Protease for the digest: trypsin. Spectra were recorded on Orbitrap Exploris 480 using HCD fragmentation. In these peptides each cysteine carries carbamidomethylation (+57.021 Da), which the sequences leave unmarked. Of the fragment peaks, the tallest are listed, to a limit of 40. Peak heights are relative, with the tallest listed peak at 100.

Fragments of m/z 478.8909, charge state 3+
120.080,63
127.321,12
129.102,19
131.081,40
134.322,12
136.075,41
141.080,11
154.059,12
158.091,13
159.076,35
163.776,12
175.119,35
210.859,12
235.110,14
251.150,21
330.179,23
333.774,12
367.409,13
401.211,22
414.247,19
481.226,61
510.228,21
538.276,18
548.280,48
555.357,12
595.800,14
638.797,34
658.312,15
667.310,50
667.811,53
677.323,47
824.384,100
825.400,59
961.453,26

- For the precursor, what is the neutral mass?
  (m/z − 1.00728) × 3 = 1433.651 Da.

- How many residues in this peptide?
  12 amino acid residues.

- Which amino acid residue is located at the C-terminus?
  That is arginine (R).

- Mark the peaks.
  {"175.12": "y(1)", "401.21": "y(3)", "548.28": "y(4)", "677.32": "y(5)", "824.38": "y(6)", "961.45": "y(7)", "481.23": "y(7)++", "638.80": "y(10)++", "667.31": "y(11)++", "159.08": "b(2)", "158.09": "y(1)-NH3", "658.31": "y(11)-H2O++", "131.08": "a(2)", "251.15": "internal-LH", "120.08": "imm. F", "667.81": "y(11)++ isotope"}

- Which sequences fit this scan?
  TGSDLHFEFPER
ID confidence: confident

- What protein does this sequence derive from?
  Choline/carnitine acyltransferase domain-containing protein (CELE_T20B3.1, A0A486WVT5), residues 340 to 351.

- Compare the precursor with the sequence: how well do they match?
  By calculation the m/z is 478.8931, which means an error of -4.6 ppm.

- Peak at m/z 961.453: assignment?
  m/z 961.453: y(7), the last 7 residues (HFEFPER), charge 1+.

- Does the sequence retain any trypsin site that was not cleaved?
  Missed cleavages: none.